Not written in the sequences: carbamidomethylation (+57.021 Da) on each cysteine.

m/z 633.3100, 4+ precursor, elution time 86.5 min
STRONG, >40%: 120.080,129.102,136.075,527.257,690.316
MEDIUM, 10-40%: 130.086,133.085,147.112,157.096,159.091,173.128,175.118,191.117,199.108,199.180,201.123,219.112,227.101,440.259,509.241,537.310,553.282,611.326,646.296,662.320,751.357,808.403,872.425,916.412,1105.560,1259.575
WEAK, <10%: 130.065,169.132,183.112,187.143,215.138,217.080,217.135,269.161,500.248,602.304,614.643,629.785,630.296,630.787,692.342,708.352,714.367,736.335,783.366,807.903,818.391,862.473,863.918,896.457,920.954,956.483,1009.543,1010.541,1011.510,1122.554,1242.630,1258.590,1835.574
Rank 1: [Carbamyl]-ERPTYPELMQHPFFTLHESK, 0.99
Elemental formula: C115H168N30O33S | Calculated mass: 2529.2111 Da | Mass error: -0.1 ppm | Backbone bonds with an ion: 10 of 19 | Protein match: Dual specificity mitogen-activated protein kinase kinase 6 (MAP2K6, P52564) | Protein positions: 301-320 | Protein's organism: Homo sapiens | Order not fixed by the main ion series: E1-T4, M9-Q10, P12-F14, T15-L16, H17-S19
Assignments:
* 120.080 = immonium F
* 129.102 = y1-H2O
* 130.086 = y1-NH3
* 136.075 = immonium Y
* 147.112 = y1
* 187.143 = int. TL-CO
* 199.108 = int. PT
* 215.138 = int. TL
* 217.080 = int. ES
* 227.101 = int. PE
* 500.248 = y4
* 509.241 = b4-H2O
* 527.257 = b4
* 553.282 = y9 2+
* 662.320 = a5
* 690.316 = b5
* 714.367 = y6
* 751.357 = y12 2+
* 807.903 = y13 2+
* 808.403 = y13 2+ 13C
* 863.918 = y14-NH3 2+
* 872.425 = y14 2+
* 916.412 = b7
* 920.954 = y15 2+
* 1105.560 = y9
* 1242.630 = y10

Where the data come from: The origin of the sample is Homo sapiens. Sample details: run type: fraction series; strain: HEK293; material: cells; dose: 1 mg peptide; fraction: 03. Enzyme: trypsin. Peptide fragmentation: HCD.